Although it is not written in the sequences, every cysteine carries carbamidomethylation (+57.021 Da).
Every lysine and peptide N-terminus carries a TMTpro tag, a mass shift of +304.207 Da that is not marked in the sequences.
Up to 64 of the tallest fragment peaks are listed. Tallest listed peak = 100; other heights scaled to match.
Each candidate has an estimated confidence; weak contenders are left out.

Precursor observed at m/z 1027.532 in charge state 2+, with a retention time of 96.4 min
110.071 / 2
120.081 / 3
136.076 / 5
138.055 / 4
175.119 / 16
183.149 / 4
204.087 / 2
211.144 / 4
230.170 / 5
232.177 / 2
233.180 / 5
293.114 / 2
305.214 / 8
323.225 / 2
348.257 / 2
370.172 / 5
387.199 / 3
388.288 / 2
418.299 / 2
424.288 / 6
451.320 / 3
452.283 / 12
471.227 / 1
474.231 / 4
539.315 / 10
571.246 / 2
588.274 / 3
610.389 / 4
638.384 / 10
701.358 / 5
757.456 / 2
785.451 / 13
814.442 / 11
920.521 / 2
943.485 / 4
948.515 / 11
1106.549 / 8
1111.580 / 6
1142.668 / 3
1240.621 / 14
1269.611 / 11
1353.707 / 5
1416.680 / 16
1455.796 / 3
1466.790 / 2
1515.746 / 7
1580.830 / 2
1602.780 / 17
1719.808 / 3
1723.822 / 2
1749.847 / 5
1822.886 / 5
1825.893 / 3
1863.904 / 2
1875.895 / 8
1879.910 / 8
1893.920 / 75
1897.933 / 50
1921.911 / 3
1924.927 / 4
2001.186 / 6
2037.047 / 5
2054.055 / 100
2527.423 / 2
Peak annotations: 175.12 -> y1, 387.20 -> y3, 474.23 -> y4, 588.27 -> y5, 701.36 -> y6, 814.44 -> y7, 943.49 -> y8, 1106.55 -> y9, 1269.61 -> y10, 1416.68 -> y11, 1515.75 -> y12, 1602.78 -> y13, 452.28 -> b1, 539.32 -> b2, 638.38 -> b3, 785.45 -> b4, 948.52 -> b5, 1111.58 -> b6, 1240.62 -> b7, 1353.71 -> b8, 1466.79 -> b9, 1580.83 -> b10, 370.17 -> y3-17, 571.25 -> y5-17, 424.29 -> a1, 610.39 -> a3, 757.46 -> a4, 920.52 -> a5, 2054.06 -> precursor, 293.11 -> int. YE, 120.08 -> F immonium, 136.08 -> Y immonium, 305.21 -> cleaved tag
Likeliest peptide: FSVFYYEILNSPDR (0.99)
Elemental formula: C91[13C]7H141N19[15N]2O27
Theoretical neutral mass: 2053.0481 Da
Bonds covered: 12 of 13
Protein: 14-3-3 protein epsilon (Ywhae, P62260)
Protein positions: 177-190
Species: Rattus norvegicus
Measured neutral mass: 2053.049 Da
Cleavage: one end was not made by the enzyme
Order not shown by the fragments: P12-D13

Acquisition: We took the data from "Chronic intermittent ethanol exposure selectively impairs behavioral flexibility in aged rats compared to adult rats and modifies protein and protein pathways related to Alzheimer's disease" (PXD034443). Sampled organism(s): Rattus norvegicus. Conditions of this sample: material: hippocampus; time: aged (70 weeks old at start); tmt mix: ethanol gavage and water gavage rats; fraction: 14. Digestion protease: trypsin. Instrument | Q Exactive HF.